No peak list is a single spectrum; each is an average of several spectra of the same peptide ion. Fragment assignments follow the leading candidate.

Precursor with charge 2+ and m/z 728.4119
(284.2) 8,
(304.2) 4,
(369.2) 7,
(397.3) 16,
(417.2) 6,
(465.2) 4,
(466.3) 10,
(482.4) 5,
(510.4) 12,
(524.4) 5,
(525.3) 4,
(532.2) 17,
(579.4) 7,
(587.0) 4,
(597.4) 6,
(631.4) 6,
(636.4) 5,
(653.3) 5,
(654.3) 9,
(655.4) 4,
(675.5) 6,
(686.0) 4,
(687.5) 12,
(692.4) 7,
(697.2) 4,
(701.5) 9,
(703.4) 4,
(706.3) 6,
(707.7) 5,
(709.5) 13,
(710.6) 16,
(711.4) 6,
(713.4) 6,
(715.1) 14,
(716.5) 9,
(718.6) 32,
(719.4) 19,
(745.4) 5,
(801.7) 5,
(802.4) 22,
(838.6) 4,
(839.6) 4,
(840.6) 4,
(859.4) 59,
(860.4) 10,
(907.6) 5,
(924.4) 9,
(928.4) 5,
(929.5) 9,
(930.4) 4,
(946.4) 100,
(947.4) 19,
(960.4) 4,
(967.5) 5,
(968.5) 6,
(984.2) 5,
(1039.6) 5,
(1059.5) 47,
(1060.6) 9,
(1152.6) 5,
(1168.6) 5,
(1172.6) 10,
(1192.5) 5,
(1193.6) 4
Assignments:
- 304.2: y2 +ER
- 417.2: y3 +I
- 532.2: y4 +D
- 631.4: y5 +V
- 745.4: y6 +N
- 802.4: y7 +G
- 859.4: y8 +G
- 946.4: y9 +S
- 1059.5: y10 +I
- 1172.6: y11 +I
- 284.2: b3 +IGI
- 397.3: b4 +I
- 510.4: b5 +I
- 597.4: b6 +S
- 654.3: b7 +G
- 711.4: b8 +G
- 924.4: b10 +NV
- 1039.6: b11 +D
- 1152.6: b12 +I
- 928.4: y9-H2O
- 929.5: y9-NH3
- 579.4: b6-H2O
- 636.4: b7-H2O
- 907.6: b10-NH3
- 369.2: a4
- 482.4: a5
- 655.4: b7 M+1
- 860.4: y8 M+1
- 930.4: y9-NH3 M+1
- 947.4: y9 M+1
- 1060.6: y10 M+1
Candidates: {"IGIIISGGNVDIER": 0.99}
Chemical formula: C63H110N18O21; Theoretical neutral mass: 1454.8093 Da; Cleavages seen: 10 of 13; Source protein: Serine racemase (sry1, O59791); Order not fixed by the main ion series: I1-I3, E13-R14

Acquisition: The sample analysed here came from Schizosaccharomyces pombe. Dissociation method: CID. Fragment tolerance: 0.5 m/z.